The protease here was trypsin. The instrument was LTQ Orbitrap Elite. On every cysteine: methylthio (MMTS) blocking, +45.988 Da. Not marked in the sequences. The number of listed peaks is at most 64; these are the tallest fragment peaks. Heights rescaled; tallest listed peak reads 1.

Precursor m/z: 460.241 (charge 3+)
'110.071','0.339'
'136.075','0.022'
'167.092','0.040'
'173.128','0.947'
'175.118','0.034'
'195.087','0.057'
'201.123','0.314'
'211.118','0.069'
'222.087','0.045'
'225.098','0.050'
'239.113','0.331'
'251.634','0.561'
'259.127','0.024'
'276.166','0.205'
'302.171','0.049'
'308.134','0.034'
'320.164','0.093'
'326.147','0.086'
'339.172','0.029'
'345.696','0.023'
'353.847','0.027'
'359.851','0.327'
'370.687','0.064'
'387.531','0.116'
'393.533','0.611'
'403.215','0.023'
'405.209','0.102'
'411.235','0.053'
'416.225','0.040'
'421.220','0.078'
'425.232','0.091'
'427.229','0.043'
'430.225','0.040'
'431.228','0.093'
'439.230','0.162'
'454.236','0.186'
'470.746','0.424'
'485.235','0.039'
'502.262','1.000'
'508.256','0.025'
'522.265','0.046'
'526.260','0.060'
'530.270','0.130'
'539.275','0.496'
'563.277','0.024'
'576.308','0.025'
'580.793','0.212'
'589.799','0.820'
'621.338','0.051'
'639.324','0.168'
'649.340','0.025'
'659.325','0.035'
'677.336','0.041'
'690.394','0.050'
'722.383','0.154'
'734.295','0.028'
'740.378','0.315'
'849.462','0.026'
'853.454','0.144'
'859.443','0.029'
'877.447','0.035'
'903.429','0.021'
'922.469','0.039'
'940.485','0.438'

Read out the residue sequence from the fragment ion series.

With m/z 460.241 and charge 3+, the precursor has a neutral mass of 1377.701 Da.

y-ion series, C-terminus onward, starting at 19.018 (water plus a proton):
y1 175.118: +156.100 = R
y2 276.166: +101.048 = T
y3 405.209: +129.043 = E
y4 502.262: +97.053 = P
y5 639.324: +137.062 = H
y7 853.454: +214.130 = perhaps L/I + T (order unknown)
y8 940.485: +87.031 = S
Going from the last y ion to the whole peptide (MH+): 438.22 = a stretch of undetermined residues

We read the b series from the N-terminus, starting from a proton (1.007):
b2 201.123: +200.116 = perhaps L/I + S, or T + V (order unknown)
b3 302.171: +101.048 = T
b4 439.230: +137.059 = H
b5 526.260: +87.030 = S
b(n) 877.447: +351.187 = a stretch of undetermined residues

Reading, N- to C-terminus: <gap 200.116>THS<gap 214.130>HPETR (unresolved stretches are given as masses).

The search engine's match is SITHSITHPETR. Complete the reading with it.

SI accounts for the 200.116 gap (calc. 200.116).
IT accounts for the 214.130 gap (calc. 214.132).
The whole peptide comes to 1377.700 Da, against 1377.701 measured.

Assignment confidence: very high, 99%
Assigned peaks:
m/z 110.071: imm(H)
m/z 173.128: a2
m/z 175.118: y1
m/z 201.123: b2
m/z 211.118: int(TH-CO)
m/z 225.098: int(HS)
m/z 239.113: int(TH)
m/z 251.634: y4^2
m/z 276.166: y2
m/z 302.171: b3
m/z 308.134: int(THS-H2O)
m/z 320.164: y5^2
m/z 326.147: int(THS)
m/z 359.851: y9^3
m/z 370.687: y6^2
m/z 393.533: y10^3
m/z 405.209: y3
m/z 411.235: a4
m/z 421.220: b4-H2O
m/z 427.229: y7^2
m/z 430.225: b8-H2O^2
m/z 431.228: y11^3
m/z 439.230: b4
m/z 454.236: parent-H2O^3
m/z 470.746: y8^2
m/z 485.235: y4-NH3
m/z 502.262: y4
m/z 508.256: b5-H2O
m/z 526.260: b5
m/z 530.270: y9-H2O^2
m/z 539.275: y9^2
m/z 580.793: y10-H2O^2
m/z 589.799: y10^2
m/z 621.338: b6-H2O
m/z 639.324: y5
m/z 722.383: b7-H2O
m/z 849.462: a8
m/z 853.454: y7
m/z 859.443: b8-H2O
m/z 877.447: b8
m/z 922.469: y8-H2O
m/z 940.485: y8